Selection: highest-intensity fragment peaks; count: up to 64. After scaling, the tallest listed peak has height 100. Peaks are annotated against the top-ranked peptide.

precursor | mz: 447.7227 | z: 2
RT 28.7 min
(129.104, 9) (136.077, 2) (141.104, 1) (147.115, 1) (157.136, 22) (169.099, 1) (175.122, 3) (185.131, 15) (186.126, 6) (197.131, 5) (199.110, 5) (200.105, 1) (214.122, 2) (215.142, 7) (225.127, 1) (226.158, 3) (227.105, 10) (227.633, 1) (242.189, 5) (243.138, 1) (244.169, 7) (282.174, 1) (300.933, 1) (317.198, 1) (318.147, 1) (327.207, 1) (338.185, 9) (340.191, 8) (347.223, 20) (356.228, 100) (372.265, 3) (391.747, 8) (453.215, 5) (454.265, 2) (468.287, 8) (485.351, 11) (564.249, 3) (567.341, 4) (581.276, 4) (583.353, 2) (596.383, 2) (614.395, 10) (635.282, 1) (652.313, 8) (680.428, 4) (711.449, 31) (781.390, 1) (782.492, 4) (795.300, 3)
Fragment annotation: y1 +R = 175.122, y2 +Y = 338.185, y3 +D = 453.215, y4 +Q = 581.276, y5 +A = 652.313, b2 +EL = 243.138, y4-NH3 = 564.249, y5-NH3 = 635.282, y5-NH3 2+ = 318.147, b2-H2O = 225.127, a2 = 215.142, imm. Y = 136.077
Putative IDs:
1) ELAQDYR | 90%
Calculated monoisotopic mass: 893.4243 Da; Precursor mass error: +7.3 ppm; Explained intensity: 13%; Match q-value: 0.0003; Measured neutral mass: 893.431 Da
Apparently also in the isolation window: IAPELKPK [z=2] - y1 = 147.115, b2 = 185.131, y2 = 244.169, y3 = 372.265, y4 = 485.351, y5 = 614.395, y6 = 711.449, y7 = 782.492

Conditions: Sample conditions: material: bacterial cells; medium: meat simulation medium; time: exponential growth phase. Enzymatic digestion was performed using trypsin. Setup: Q Exactive HF-X, HCD.